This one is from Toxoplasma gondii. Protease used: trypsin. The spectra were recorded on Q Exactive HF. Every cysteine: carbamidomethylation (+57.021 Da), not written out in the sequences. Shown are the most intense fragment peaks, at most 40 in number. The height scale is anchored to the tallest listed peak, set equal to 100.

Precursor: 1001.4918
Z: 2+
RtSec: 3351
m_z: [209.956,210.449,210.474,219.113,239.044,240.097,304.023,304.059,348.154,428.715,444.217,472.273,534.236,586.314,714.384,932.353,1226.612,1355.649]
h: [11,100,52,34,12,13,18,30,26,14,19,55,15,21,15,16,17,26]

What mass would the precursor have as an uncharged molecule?
2000.969 Da. Working: subtract the proton mass 1.00728 from the m/z, then multiply by 2.

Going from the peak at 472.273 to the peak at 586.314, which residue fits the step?
The residue matching the gap of 114.041 is asparagine (N), residue mass 114.043.

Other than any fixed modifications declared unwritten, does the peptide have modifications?
No reportable modification.

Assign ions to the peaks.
{"472.273": "y4", "586.314": "y5 +N", "714.384": "y6 +Q", "1226.612": "y10", "1355.649": "y11 +E", "219.113": "b2 +FA", "348.154": "b3 +E", "534.236": "b4 +W"}

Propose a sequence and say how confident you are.
FAEWLEQQQQQNPVEK
Reliability: very strong, 99%

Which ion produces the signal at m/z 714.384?
That's y6 at m/z 714.384, in other words the last 6 residues (QNPVEK), charge 1+.

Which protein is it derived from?
Uncharacterized protein (TGME49_275650, S8GTL7), residues 802 to 817.